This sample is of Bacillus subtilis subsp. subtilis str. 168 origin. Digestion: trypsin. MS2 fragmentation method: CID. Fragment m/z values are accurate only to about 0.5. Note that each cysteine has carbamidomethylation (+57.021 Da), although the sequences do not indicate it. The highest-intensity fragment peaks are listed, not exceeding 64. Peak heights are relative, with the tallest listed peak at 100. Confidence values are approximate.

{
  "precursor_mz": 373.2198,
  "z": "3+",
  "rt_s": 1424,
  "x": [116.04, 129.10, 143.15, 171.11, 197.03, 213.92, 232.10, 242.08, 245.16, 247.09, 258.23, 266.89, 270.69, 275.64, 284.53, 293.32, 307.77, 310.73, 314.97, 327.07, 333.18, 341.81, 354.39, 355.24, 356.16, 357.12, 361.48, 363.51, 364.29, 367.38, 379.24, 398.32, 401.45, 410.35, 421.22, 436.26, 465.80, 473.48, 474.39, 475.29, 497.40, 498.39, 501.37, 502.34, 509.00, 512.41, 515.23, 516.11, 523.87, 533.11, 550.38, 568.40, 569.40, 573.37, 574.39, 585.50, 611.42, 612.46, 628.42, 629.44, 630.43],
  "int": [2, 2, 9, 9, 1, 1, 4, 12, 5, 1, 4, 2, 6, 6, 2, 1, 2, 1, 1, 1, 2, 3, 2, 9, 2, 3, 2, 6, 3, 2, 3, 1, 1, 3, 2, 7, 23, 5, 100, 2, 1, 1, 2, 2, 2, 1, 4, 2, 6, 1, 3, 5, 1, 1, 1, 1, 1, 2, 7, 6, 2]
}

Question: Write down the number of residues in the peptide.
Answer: A total of 11 residues.

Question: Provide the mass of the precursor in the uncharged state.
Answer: The neutral mass is 1116.638 Da, from (m/z − 1.00728) × 3.

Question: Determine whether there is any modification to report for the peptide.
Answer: None to report.

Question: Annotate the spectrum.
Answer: y2 +GR 232.10 | y3 +F 379.24 | y4 +G 436.26 | y8++ 410.35 | y9++ +K 474.39 | y10++ +V 523.87 | b2 +AV 171.11 | b6 568.40 | b7++ +N 341.81 | a2 143.15 | b6 iso1 569.40

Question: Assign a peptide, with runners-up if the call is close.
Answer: AVKVGINGFGR
Posterior probability: 99%

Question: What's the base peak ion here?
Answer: m/z 474.39 is labelled y9++, which refers to the last 9 residues (KVGINGFGR), charge 2+.

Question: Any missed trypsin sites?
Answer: The missed-cleavage count is 1, with no cut after K3.